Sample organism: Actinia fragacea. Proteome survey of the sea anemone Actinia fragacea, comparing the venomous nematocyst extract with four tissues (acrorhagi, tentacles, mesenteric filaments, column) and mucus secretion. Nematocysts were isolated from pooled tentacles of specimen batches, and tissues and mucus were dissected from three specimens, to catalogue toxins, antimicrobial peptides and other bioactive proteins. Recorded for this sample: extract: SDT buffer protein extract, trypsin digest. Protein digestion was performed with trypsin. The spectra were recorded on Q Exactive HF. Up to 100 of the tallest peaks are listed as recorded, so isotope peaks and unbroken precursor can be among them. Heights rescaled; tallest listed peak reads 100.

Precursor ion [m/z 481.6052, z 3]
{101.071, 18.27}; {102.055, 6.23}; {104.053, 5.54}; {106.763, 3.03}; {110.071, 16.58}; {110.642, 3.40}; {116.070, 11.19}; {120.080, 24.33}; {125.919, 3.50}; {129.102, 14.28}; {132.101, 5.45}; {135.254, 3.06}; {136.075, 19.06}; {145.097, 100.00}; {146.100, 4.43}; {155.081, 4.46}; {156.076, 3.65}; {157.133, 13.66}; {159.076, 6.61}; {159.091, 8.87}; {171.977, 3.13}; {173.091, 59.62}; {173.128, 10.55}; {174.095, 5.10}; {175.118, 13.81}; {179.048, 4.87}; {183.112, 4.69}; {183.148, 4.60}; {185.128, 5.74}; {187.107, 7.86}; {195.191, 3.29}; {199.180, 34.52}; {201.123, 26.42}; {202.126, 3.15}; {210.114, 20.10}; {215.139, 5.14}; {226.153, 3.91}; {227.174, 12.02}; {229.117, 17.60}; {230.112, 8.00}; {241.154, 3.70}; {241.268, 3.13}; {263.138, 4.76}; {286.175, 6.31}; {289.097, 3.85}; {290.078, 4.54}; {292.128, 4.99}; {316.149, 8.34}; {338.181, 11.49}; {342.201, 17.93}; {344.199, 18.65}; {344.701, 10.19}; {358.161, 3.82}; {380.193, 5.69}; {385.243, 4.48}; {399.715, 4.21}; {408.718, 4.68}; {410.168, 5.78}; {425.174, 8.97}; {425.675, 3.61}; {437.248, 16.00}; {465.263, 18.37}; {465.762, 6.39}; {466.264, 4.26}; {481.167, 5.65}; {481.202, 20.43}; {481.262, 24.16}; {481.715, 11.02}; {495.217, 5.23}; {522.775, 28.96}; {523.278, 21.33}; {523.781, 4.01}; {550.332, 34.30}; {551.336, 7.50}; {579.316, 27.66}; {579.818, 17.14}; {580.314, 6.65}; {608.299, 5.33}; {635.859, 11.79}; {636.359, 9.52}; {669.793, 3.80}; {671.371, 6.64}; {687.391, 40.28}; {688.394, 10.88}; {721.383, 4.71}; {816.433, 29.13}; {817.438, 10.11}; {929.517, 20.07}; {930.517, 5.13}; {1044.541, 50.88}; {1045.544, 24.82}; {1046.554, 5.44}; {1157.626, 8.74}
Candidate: TALIDLEHLVYR
Confidence in the match: 0.99
Precursor mass error: +0.6 ppm
Share of listed intensity explained: 73%
Bond coverage: 11 of 11
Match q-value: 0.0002
Measured neutral mass: 1441.794 Da
Specificity: one end was not made by the enzyme
Labelled peaks: 145.097 (a(2)) | 173.091 (b(2)) | 1044.541 (y(8)) | 687.391 (y(5)) | 199.180 (internal LI-CO) | 550.332 (y(4)) | 816.433 (y(6)) | 522.775 (y(8)(2+)) | 579.316 (y(9)(2+)) | 201.123 (internal ID-CO) | 1045.544 (y(8) M+1) | 523.278 (y(8)(2+) M+1) | 929.517 (y(7)) | 136.075 (immonium Y) | 344.199 (y(5)(2+)) | 465.263 (y(7)(2+)) | 342.201 (internal LID) | 229.117 (internal ID) | 579.818 (y(9)(2+) M+1) | 110.071 (immonium H) | 437.248 (y(3)) | 175.118 (y(1)) | 157.133 (internal AL-CO) | 227.174 (internal LI) | 635.859 (y(10)(2+)) | 338.181 (y(2)) | 688.394 (y(5) M+1) | 344.701 (y(5)(2+) M+1) | 817.438 (y(6) M+1) | 636.359 (y(10)(2+) M+1) | 1157.626 (y(9)) | 551.336 (y(4) M+1) | 580.314 (y(9)(2+) M+2) | 671.371 (y(11)(2+)) | 465.762 (y(7)(2+) M+1) | 286.175 (b(3)) | 102.055 (immonium E) | 185.128 (internal AL) | 380.193 (internal LEH) | 1046.554 (y(8) M+2) | 495.217 (internal DLEH) | 930.517 (y(7) M+1) | 174.095 (b(2) M+1) | 263.138 (internal VY) | 408.718 (y(6)(2+)) | 155.081 (b(2)-H2O) | 146.100 (a(2) M+1) | 466.264 (y(7)(2+) M+2) | 399.715 (y(6)-H2O(2+)) | 523.781 (y(8)(2+) M+2) | 358.161 (internal DLE) | 202.126 (internal ID-CO M+1)